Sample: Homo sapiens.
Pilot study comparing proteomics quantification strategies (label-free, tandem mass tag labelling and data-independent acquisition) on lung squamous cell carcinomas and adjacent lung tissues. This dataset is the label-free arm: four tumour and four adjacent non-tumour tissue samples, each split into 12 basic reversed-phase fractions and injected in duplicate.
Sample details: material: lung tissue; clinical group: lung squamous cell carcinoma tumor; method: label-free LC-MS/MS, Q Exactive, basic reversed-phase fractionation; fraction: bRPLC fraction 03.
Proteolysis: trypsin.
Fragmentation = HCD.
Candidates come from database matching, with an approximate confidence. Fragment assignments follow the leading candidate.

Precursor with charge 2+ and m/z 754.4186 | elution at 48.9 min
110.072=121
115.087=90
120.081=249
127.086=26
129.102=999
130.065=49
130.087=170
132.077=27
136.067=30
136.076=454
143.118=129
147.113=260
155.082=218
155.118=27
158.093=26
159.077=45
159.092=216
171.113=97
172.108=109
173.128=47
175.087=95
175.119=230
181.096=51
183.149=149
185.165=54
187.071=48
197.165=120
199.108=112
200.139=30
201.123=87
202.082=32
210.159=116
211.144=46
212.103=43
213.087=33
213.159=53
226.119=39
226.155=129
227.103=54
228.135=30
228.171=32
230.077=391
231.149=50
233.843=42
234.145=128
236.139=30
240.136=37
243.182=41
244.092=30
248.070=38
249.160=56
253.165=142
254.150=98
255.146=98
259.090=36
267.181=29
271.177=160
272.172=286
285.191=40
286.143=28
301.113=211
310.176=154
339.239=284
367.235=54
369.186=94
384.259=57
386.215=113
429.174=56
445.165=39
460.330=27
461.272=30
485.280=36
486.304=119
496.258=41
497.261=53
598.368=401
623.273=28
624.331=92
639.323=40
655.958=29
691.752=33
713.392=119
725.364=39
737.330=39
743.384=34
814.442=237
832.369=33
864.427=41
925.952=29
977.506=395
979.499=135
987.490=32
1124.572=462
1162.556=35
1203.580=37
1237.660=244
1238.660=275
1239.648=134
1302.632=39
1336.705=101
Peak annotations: immonium F 120.081 | immonium Y 136.076 | y(1)-NH3 158.093 | b(1) 172.108 | y(1) 175.119 | a(2) 243.182 | b(2)-H2O 253.165 | b(2)-NH3 254.150 | y(2)-NH3 255.146 | b(2) 271.177 | y(2) 272.172 | b(3)-NH3 367.235 | y(3)-NH3 369.186 | b(3) 384.259 | y(3) 386.215 | y(4) 485.280 | y(5) 598.368 | y(6) 713.392 | y(7) 814.442 | y(8) 977.506 | y(9) 1124.572 | y(10) 1237.660 | y(10) M+1 1238.660
Best match: (+43.01)-KVLFYTDLVNPR, probability 99%
Modified residues: carbamylation on the N-terminus | Calculated monoisotopic mass: 1506.8195 Da | Precursor mass error: +2.1 ppm | Bonds covered: 11 of 11